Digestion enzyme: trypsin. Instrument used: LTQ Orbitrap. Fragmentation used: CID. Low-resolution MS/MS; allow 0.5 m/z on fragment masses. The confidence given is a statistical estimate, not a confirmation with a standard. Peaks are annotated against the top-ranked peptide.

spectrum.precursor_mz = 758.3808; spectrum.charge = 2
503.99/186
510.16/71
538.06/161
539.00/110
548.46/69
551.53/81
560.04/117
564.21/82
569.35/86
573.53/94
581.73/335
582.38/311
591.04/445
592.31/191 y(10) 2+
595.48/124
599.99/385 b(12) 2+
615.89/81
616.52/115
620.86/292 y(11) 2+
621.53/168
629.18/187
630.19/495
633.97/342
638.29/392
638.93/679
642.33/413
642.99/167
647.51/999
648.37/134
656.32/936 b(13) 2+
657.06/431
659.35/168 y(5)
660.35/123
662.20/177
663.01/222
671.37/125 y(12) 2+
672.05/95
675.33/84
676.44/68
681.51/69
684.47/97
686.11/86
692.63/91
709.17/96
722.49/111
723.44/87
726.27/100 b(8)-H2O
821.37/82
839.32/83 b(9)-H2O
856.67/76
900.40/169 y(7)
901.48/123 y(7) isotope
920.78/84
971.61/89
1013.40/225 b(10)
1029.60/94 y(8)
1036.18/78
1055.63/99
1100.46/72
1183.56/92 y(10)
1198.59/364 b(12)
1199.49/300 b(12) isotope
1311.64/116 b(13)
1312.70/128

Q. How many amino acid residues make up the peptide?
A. It has 14 residues.

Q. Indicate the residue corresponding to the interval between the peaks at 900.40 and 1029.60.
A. A difference of 129.20 is observed; it matches glutamate (E), residue mass 129.04.

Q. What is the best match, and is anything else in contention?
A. SSTGPGEQLRNALW
P(correct): 0.99
Not ruled out: nothing close

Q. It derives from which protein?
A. Cartilage oligomeric matrix protein (COMP, P49747), residues 642 to 655.

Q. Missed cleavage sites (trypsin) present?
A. 1 altogether: after R10.

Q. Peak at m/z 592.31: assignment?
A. What appears at m/z 592.31 is y(10) 2+, namely the last 10 residues (PGEQLRNALW), charge 2+.